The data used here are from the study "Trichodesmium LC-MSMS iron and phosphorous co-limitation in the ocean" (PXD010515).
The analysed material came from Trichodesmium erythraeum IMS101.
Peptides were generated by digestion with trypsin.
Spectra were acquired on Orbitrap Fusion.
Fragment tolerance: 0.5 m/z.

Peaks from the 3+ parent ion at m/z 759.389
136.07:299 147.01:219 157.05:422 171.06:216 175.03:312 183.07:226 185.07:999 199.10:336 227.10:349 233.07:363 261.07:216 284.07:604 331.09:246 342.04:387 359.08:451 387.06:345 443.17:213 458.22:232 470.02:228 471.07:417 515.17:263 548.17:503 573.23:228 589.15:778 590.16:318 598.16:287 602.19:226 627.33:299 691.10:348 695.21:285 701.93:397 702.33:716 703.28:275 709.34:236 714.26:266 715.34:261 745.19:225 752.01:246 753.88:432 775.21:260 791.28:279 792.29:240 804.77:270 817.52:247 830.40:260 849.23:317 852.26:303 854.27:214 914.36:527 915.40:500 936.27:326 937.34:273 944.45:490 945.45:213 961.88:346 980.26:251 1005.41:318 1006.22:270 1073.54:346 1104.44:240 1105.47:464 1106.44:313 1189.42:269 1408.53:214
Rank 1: LIGAPPGYVGYDEGGQLTEAIR
ID confidence: 99%
Modifications: none; Formula: C102H158N26O33; Theoretical neutral mass: 2275.1485 Da; Share of listed intensity explained: 34%; Bonds covered: 12 of 21; Protein match: Chaperone protein ClpB (clpB, Q118T1); Neutral mass: 2275.145 Da; Stretches of unproven order: P5-V9, G10-D12, T18-E19, A20-I21
Fragment annotation:
136.07 299 Y immonium
147.01 219 none
157.05 422 y1-H2O
171.06 216 none
175.03 312 y1
183.07 226 none
185.07 999 none
199.10 336 a2
227.10 349 b2
233.07 363 none
261.07 216 none
284.07 604 b3
331.09 246 none
342.04 387 none
359.08 451 y3
387.06 345 none
443.17 213 none
458.22 232 none
470.02 228 none
471.07 417 none
515.17 263 none
548.17 503 none
573.23 228 none
589.15 778 y5
590.16 318 y5 13C
598.16 287 none
602.19 226 b12 2+
627.33 299 none
691.10 348 none
695.21 285 b14 2+
701.93 397 none
702.33 716 y6
703.28 275 y6 13C
709.34 236 none
714.26 266 none
715.34 261 none
745.19 225 none
752.01 246 none
753.88 432 none
775.21 260 none
791.28 279 none
792.29 240 none
804.77 270 none
817.52 247 none
830.40 260 y7
849.23 317 none
852.26 303 none
854.27 214 none
914.36 527 none
915.40 500 none
936.27 326 none
937.34 273 none
944.45 490 y9
945.45 213 y9 13C
961.88 346 y18 2+
980.26 251 none
1005.41 318 none
1006.22 270 none
1073.54 346 y10
1104.44 240 none
1105.47 464 none
1106.44 313 none
1189.42 269 none
1408.53 214 y13